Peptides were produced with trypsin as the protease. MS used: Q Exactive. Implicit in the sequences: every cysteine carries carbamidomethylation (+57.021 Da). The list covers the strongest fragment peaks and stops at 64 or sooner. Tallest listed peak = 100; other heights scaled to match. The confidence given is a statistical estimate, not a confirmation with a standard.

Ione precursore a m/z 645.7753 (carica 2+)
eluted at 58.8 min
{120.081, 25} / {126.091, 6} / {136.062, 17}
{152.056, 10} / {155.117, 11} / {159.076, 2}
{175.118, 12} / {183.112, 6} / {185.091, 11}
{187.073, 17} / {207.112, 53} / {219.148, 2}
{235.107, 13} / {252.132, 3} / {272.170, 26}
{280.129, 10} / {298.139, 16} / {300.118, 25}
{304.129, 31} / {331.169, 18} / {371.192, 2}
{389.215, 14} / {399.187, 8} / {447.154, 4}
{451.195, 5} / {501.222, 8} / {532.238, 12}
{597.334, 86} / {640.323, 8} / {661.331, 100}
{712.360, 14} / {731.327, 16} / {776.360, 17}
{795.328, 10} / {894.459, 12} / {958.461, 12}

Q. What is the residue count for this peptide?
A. 10 residues in total.

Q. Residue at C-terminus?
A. R = arginine.

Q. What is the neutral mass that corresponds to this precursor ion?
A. 1289.536 Da, where the mass equals 2 times (m/z − 1.00728).

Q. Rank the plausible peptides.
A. SFS(ph)LDPLM(ox)ER, 0.99

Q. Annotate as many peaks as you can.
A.
175.12 y1
451.20 y3
661.33 y5
331.17 y5(2+)
776.36 y6
235.11 b2
597.33 y5-CH4SO
712.36 y6-CH4SO
958.46 y8-H3PO4
304.13 b3-H3PO4
532.24 b5-H3PO4
207.11 a2
120.08 immonium F

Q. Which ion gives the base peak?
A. The peak at m/z 661.331 is the ion y5, which here means the last 5 residues (PLMER), charge 1+.

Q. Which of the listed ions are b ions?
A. b2.

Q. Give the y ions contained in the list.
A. y1, y3, y5 and y6.